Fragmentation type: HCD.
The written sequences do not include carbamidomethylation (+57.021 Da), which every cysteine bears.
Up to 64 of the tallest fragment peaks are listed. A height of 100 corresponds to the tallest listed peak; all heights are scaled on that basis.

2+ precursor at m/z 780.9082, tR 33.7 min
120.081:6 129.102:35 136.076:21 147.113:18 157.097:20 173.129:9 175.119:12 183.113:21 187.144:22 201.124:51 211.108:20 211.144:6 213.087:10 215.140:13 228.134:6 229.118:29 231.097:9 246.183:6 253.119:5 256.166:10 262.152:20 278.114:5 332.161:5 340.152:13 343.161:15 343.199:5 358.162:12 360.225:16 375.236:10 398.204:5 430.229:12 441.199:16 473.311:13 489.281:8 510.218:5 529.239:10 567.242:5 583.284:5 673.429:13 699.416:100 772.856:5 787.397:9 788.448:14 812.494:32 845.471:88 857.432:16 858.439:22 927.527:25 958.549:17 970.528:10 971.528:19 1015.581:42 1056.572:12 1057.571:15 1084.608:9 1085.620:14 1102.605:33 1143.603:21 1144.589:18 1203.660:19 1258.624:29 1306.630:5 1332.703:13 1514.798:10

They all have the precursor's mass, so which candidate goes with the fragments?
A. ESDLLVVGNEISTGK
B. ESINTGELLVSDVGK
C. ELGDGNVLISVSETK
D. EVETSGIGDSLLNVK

D: EVETSGIGDSLLNVK.

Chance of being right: 99%
Fragment matches: 129.102 y1-H2O; 147.113 y1; 201.124 a2; 211.108 b2-H2O; 228.134 internal GIG; 229.118 b2; 246.183 y2; 340.152 b3-H2O; 343.161 internal GIGD; 343.199 y3-NH3; 358.162 b3; 360.225 y3; 441.199 b4-H2O; 473.311 y4; 673.429 y6; 788.448 y7; 845.471 y8; 958.549 y9; 1015.581 y10; 1084.608 y11-H2O; 1102.605 y11; 1203.660 y12; 1332.703 y13